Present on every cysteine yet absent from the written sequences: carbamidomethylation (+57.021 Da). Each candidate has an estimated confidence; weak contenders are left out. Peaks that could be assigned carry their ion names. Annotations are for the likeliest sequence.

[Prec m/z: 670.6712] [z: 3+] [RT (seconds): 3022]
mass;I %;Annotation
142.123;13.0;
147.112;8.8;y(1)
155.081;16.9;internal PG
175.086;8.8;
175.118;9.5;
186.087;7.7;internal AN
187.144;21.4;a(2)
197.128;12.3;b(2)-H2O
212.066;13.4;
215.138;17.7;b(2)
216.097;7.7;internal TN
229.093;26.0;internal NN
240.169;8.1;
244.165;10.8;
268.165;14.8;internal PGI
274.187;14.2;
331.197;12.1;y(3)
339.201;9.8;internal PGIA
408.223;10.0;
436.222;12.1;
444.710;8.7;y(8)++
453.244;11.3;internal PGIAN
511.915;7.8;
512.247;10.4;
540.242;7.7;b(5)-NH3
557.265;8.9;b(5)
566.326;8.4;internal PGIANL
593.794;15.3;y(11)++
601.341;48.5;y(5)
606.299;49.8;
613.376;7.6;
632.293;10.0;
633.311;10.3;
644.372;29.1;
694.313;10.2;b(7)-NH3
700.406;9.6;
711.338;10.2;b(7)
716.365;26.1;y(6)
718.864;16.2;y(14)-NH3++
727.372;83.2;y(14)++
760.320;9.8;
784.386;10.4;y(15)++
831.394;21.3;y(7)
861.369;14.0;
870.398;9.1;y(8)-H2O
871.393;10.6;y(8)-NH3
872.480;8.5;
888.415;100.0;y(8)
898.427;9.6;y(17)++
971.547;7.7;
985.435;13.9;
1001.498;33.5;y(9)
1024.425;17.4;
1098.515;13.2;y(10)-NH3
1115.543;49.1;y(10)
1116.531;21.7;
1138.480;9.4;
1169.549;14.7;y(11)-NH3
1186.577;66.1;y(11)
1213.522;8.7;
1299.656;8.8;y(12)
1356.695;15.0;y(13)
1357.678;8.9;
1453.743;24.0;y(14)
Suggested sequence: LTNNNPGIANLGDDNRPSK (confident)
Calculated mass: 2008.9926 Da | Intensity explained: 69% | Bond coverage: 14 of 18 | Order not fixed by the main ion series: L1-T2, N15-R16, P17-S18

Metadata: Biological source: Mytilus edulis. Protein digestion was performed with trypsin. The data come from Q Exactive.